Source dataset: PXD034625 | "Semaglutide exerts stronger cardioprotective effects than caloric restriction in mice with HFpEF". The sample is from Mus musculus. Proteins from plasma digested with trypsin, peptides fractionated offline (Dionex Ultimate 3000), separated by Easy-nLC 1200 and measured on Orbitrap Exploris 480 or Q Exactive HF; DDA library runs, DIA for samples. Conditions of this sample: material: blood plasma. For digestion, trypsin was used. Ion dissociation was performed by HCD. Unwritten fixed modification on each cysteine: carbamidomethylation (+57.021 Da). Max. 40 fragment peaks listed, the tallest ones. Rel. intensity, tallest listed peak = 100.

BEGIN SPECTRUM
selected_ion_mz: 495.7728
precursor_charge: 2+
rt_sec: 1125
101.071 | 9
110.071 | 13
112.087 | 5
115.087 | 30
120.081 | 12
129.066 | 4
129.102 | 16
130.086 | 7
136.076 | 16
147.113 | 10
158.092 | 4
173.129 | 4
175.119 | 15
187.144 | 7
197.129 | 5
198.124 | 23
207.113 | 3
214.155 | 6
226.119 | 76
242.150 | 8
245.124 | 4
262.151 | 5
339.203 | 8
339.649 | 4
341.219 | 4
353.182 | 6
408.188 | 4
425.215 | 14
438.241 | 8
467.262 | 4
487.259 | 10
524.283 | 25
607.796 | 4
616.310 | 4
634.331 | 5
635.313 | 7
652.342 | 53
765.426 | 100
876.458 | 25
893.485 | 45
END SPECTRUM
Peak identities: 175.119 is y1+ +R; 262.151 is y2+ +S; 425.215 is y3+ +Y; 524.283 is y4+ +V; 652.342 is y5+ +Q; 765.426 is y6+ +I; 893.485 is y7+ +Q; 226.119 is b2+ +PQ; 339.203 is b3+ +I; 467.262 is b4+ +Q; 158.092 is y1-NH3+; 245.124 is y2-NH3+; 408.188 is y3-NH3+; 634.331 is y5-H2O+; 635.313 is y5-NH3+; 876.458 is y7-NH3+; 438.241 is y7-H2O++; 198.124 is a2+; 487.259 is precursor-NH3++; 214.155 is int. QI-CO; 242.150 is int. QI; 341.219 is int. IQV; 101.071 is Imm-Q; 112.087 is Imm-R-NH3; 136.076 is Imm-Y
Likeliest peptide: PQIQVYSR
ID confidence: 99%
Close rivals: none close
Modifications: none
Molecular formula: C44H71N13O13
Mass error: +1.6 ppm
Matched intensity: 79%
From protein: Beta-2-microglobulin (B2m, P01887)
Location: 25-32
Protein's organism: Mus musculus
Observed mass: 989.531 Da
Cleavage: one end was not made by the enzyme